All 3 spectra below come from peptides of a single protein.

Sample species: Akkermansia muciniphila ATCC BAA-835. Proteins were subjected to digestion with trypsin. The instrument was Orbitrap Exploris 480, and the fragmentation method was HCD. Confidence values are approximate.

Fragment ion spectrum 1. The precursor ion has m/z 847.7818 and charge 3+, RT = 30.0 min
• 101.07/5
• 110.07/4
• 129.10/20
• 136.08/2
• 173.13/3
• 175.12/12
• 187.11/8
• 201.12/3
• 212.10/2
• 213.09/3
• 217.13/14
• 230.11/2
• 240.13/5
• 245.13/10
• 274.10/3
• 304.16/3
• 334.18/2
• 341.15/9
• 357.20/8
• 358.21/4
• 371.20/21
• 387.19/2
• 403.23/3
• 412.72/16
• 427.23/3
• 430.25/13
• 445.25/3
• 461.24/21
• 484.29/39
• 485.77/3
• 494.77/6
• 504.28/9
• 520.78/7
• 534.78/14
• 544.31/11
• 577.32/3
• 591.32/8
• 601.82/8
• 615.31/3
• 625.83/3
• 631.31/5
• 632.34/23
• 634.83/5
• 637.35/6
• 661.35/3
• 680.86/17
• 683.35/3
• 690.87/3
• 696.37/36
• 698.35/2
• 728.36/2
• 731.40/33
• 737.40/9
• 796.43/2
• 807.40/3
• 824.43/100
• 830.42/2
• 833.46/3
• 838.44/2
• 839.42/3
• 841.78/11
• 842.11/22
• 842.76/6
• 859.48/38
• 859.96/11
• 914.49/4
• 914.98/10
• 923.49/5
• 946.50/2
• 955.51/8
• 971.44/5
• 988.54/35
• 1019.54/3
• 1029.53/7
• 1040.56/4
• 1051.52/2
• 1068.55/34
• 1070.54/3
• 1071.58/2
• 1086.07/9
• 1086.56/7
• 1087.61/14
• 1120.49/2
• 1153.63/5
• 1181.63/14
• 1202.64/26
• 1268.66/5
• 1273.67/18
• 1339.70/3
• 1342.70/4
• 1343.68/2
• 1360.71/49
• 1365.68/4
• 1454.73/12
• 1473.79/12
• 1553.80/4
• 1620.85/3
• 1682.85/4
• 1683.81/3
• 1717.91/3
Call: RVDIPDQPFISADVEKVQTVER (prob. 0.99)
Fragment annotation: 175.12 y1, 304.16 y2, 403.23 y3, 504.28 y4, 632.34 y5, 731.40 y6, 430.25 y7²⁺, 988.54 y8, 494.77 y8²⁺, 1087.61 y9, 544.31 y9²⁺, 1202.64 y10, 601.82 y10²⁺, 1273.67 y11, 637.35 y11²⁺, 1360.71 y12, 680.86 y12²⁺, 1473.79 y13, 737.40 y13²⁺, 1620.85 y14, 1717.91 y15, 923.49 y16²⁺, 1029.53 y18²⁺, 1086.07 y19²⁺, 371.20 b3, 484.29 b4, 696.37 b6, 824.43 b7, 412.72 b7²⁺, 461.24 b8²⁺, 1068.55 b9, 534.78 b9²⁺, 1181.63 b10, 591.32 b10²⁺, 1268.66 b11, 634.83 b11²⁺, 1339.70 b12, 1454.73 b13, 1553.80 b14, 1682.85 b15, 955.51 b17²⁺, 1019.54 b18²⁺, 615.31 y5-NH3, 357.20 y6-H2O²⁺, 485.77 y8-H2O²⁺, 1342.70 y12-H2O, 1343.68 y12-NH3, 914.49 y16-H2O²⁺, 914.98 y16-NH3²⁺, 807.40 b7-NH3, 1051.52 b9-NH3, 625.83 b11-H2O²⁺, 661.35 b12-H2O²⁺, 946.50 b17-H2O²⁺, 796.43 a7, 1040.56 a9, 1153.63 a10, 841.78 p-H2O³⁺, 842.11 p-NH3³⁺, 173.13 IS-CO internal, 201.12 IS internal, 212.10 QT-H2O internal, 213.09 PD internal, 217.13 PF-CO internal, 230.11 QT internal, 245.13 PF internal, 274.10 SAD internal, 341.15 PDQ internal, 358.21 PFI internal, 387.19 ISAD internal, 445.25 PFIS internal, 631.31 PFISAD internal, 698.35 PDQPFI internal, 101.07 immonium Q

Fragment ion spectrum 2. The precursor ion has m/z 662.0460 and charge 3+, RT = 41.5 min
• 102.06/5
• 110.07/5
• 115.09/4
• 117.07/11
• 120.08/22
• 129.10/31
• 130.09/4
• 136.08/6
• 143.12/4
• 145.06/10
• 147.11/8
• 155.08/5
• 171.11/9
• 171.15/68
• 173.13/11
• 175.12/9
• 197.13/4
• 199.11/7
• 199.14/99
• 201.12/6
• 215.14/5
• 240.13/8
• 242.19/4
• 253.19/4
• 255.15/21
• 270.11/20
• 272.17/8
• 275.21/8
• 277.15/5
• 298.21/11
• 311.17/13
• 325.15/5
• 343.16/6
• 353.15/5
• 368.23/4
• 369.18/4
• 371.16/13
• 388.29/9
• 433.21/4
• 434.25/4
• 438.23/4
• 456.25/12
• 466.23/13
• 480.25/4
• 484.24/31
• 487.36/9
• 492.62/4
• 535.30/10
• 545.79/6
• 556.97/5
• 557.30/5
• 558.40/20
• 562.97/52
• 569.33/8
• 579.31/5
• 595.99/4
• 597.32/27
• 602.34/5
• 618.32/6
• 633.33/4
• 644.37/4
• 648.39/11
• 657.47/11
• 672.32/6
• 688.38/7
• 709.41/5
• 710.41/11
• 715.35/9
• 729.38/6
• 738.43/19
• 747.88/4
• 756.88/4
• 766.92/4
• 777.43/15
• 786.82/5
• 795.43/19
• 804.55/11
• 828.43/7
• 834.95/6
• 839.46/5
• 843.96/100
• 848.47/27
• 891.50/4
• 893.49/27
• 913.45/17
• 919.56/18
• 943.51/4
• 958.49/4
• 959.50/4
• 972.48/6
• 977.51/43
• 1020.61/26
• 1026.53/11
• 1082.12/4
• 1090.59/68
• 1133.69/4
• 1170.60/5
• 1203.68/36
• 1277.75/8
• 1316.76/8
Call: VVVPGDTLIIEAELTKMR (prob. 0.99)
Fragment annotation: 175.12 y1, 434.25 y3, 535.30 y4, 648.39 y5, 777.43 y6, 848.47 y7, 977.51 y8, 1090.59 y9, 1203.68 y10, 602.34 y10²⁺, 1316.76 y11, 709.41 y12²⁺, 766.92 y13²⁺, 795.43 y14²⁺, 843.96 y15²⁺, 562.97 y15³⁺, 893.49 y16²⁺, 595.99 y16³⁺, 199.14 b2, 298.21 b3, 959.50 y8-H2O, 480.25 y8-H2O²⁺, 834.95 y15-H2O²⁺, 171.15 a2, 155.08 PG internal, 197.13 VP internal, 215.14 TL internal, 270.11 PGD internal, 369.18 VPGD internal, 371.16 PGDT internal, 484.24 PGDTL internal, 597.32 PGDTLI internal, 102.06 immonium E

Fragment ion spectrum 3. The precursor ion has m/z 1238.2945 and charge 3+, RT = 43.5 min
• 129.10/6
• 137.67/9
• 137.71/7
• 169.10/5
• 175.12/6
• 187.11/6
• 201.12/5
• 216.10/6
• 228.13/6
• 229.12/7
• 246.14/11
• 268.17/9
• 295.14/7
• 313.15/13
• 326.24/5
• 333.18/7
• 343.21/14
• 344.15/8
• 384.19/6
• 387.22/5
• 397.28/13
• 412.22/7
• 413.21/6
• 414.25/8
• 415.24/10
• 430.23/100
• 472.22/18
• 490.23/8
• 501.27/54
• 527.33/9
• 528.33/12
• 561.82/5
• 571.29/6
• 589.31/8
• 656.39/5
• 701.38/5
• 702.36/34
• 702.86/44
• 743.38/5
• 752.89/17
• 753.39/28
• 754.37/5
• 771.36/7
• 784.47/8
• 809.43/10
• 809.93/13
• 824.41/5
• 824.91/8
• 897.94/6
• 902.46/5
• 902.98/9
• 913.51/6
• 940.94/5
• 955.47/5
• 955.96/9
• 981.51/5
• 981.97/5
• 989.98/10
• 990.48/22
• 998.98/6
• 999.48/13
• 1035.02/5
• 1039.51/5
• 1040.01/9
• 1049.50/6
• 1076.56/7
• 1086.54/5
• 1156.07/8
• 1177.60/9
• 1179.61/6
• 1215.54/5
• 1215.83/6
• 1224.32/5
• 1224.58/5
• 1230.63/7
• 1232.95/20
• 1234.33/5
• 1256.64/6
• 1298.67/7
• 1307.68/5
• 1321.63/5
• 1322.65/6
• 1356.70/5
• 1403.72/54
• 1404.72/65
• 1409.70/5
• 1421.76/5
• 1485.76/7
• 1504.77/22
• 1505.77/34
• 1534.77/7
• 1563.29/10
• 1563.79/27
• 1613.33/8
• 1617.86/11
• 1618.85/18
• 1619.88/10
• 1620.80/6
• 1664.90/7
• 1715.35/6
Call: VSVTCVGPENRITQYFDSVITPETYEKELAPAR (prob. 0.99)
Fragment annotation: 175.12 y1, 343.21 y3, 414.25 y4, 527.33 y5, 656.39 y6, 784.47 y7, 913.51 y8, 1076.56 y9, 1177.60 y10, 1403.72 y12, 702.36 y12²⁺, 1504.77 y13, 752.89 y13²⁺, 1617.86 y14, 809.43 y14²⁺, 902.46 y16²⁺, 1485.76 y25²⁺, 187.11 b2, 387.22 b4, 490.23 b5, 589.31 b6, 743.38 b8, 1356.70 b13, 824.41 b15²⁺, 897.94 b16²⁺, 955.47 b17²⁺, 998.98 b18²⁺, 169.10 b2-H2O, 268.17 b3-H2O, 472.22 b5-H2O, 571.29 b6-H2O, 989.98 b18-H2O²⁺, 990.48 b18-NH3²⁺, 1039.51 b19-H2O²⁺, 1040.01 b19-NH3²⁺, 702.86 y12²⁺ M+1, 753.39 y13²⁺ M+1, 809.93 y14²⁺ M+1, 824.91 b15²⁺ M+1, 955.96 b17²⁺ M+1, 999.48 b18²⁺ M+1, 1404.72 y12 M+1, 1505.77 y13 M+1

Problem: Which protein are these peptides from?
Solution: Multifunctional fusion protein (lpxC, B2UNL5).

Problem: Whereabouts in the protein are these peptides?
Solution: RVDIPDQPFISADVEKVQTVER (43-64), VSVTCVGPENRITQYFDSVITPETYEKELAPAR (157-189), VVVPGDTLIIEAELTKMR (392-409).

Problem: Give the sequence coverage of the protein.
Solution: They account for 73 of the protein's 438 residues (17%).